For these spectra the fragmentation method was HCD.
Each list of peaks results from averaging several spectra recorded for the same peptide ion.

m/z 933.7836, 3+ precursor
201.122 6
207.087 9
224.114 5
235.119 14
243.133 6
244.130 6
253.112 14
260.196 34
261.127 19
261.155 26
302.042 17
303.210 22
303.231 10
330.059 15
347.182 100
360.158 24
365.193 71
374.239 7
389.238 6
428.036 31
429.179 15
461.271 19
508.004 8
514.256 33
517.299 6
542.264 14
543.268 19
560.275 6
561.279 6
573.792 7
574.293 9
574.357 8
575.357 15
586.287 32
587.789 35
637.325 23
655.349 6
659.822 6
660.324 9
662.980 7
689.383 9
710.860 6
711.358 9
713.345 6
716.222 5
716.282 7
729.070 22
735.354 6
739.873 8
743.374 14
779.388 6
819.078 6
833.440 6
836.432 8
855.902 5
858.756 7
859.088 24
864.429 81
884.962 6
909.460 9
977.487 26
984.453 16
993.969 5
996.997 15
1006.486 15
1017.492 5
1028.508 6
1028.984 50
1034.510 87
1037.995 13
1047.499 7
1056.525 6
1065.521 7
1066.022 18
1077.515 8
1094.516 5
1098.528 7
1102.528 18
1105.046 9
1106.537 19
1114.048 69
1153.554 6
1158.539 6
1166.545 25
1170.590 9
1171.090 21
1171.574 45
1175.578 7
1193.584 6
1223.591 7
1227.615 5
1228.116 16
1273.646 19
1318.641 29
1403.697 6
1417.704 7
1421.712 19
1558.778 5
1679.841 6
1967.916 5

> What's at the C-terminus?
Lysine, written K.

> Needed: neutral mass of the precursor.
With 1.00728 as the proton mass, (m/z − 1.00728) × 3 = 2798.329 Da.

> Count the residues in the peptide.
Residue count: 25.

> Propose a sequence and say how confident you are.
1. KH[+79.9663]NLPHNSLNFVFHGGSGSTAQEIK, 0.99

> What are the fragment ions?
260.196  y2
389.238  y3
517.299  y4
586.287  y12++
659.822  y13++
660.324  y13++ 13C
689.383  y6
833.440  y8
977.487  y10
996.997  y19++
1017.492  y11-NH3
1034.510  y11
1056.525  y20-H2O++
1065.521  y20++
1066.022  y20++ 13C
1105.046  y21-H2O++
1114.048  y21++
1153.554  y12-H2O
1170.590  y22++
1171.090  y22++ 13C
1171.574  y12
1227.615  y23++
1318.641  y13
1417.704  y14

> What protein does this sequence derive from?
Fructose-bisphosphate aldolase class 2 (fbaA, P0AB71), residues 252 to 276.

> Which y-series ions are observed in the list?
y2, y3, y4, y6, y8, y10, y11, y12, y13, y14, y19, y20, y21, y22 and y23.

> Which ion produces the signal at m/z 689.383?
The ion y6 accounts for m/z 689.383: the last 6 residues (TAQEIK), charge 1+.